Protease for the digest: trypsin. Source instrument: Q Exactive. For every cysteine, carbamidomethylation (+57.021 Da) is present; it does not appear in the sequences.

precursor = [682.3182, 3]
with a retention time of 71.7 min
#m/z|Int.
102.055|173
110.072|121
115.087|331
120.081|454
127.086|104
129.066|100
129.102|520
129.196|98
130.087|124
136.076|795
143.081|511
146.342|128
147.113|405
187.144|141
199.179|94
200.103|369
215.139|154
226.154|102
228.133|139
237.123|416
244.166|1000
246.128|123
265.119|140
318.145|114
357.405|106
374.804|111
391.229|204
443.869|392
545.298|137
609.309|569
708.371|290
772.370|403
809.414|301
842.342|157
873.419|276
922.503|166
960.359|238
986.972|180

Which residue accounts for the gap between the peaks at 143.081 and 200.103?
Subtraction gives 57.022, which matches the residue mass of glycine (G) (57.021).

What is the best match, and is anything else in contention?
{"AAGAGDCIEDVLTYAM[+15.9949]FPK": "very strong"}

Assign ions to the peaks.
Imm-E = 102.06 | a2 = 115.09 | Imm-F = 120.08 | internal AG = 129.07 | y1-H2O = 129.10 | y1-NH3 = 130.09 | Imm-Y = 136.08 | b2 = 143.08 | y1 = 147.11 | internal LT-CO = 187.14 | b3 = 200.10 | internal LT = 215.14 | y2-H2O = 226.15 | internal TY-CO = 237.12 | y2 = 244.17 | internal TY = 265.12 | y3 = 391.23 | y5 = 609.31 | y6-CH4SO = 708.37 | y6 = 772.37 | y7-CH4SO = 809.41 | y7 = 873.42 | y8-CH4SO = 922.50 | b10 = 960.36

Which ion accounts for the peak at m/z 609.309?
That peak, m/z 609.309, is y5: the last 5 residues (AMFPK), charge 1+.

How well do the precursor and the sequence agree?
Expected m/z 682.3167; deviation +2.3 ppm.